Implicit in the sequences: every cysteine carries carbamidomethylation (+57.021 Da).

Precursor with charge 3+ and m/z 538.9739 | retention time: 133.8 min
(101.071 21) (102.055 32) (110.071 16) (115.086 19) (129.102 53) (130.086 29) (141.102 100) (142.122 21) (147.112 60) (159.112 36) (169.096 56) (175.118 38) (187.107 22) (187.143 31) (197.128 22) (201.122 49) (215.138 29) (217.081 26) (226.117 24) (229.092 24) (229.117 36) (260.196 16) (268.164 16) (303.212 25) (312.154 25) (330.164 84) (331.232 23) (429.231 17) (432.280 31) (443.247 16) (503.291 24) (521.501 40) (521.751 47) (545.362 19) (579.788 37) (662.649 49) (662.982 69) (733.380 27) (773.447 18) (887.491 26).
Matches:
#1 ITDLVSVNNNLTAIK, 99%
Modifications: none | Molecular formula: C70H123N19O24 | Theoretical neutral mass: 1613.8988 Da | Precursor mass error: +0.6 ppm | Intensity explained: 37% | Bond coverage: 10 of 14
Explained peaks:
(101.071 21) [?] (102.055 32) [?] (110.071 16) [?] (115.086 19) [?] (129.102 53) [y1-H2O] (130.086 29) [y1-NH3] (141.102 100) [?] (142.122 21) [?] (147.112 60) [y1] (159.112 36) [?] (169.096 56) [?] (175.118 38) [?] (187.107 22) [?] (187.143 31) [a2] (197.128 22) [b2-H2O] (201.122 49) [?] (215.138 29) [b2] (217.081 26) [?] (226.117 24) [?] (229.092 24) [?] (229.117 36) [?] (260.196 16) [y2] (268.164 16) [?] (303.212 25) [?] (312.154 25) [b3-H2O] (330.164 84) [b3] (331.232 23) [y3] (429.231 17) [internal TDLV] (432.280 31) [y4] (443.247 16) [b4] (503.291 24) [?] (521.501 40) [?] (521.751 47) [?] (545.362 19) [y5] (579.788 37) [?] (662.649 49) [?] (662.982 69) [?] (733.380 27) [?] (773.447 18) [y7] (887.491 26) [y8].

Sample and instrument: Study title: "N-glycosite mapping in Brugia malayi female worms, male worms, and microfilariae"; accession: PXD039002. This sample is of Brugia malayi origin. The sample: material: whole worms; time: adult male; treatment: PNGase F deglycosylation in 18O water; extract: total tryptic peptides (no enrichment). Protease: trypsin. MS instrument: Q Exactive.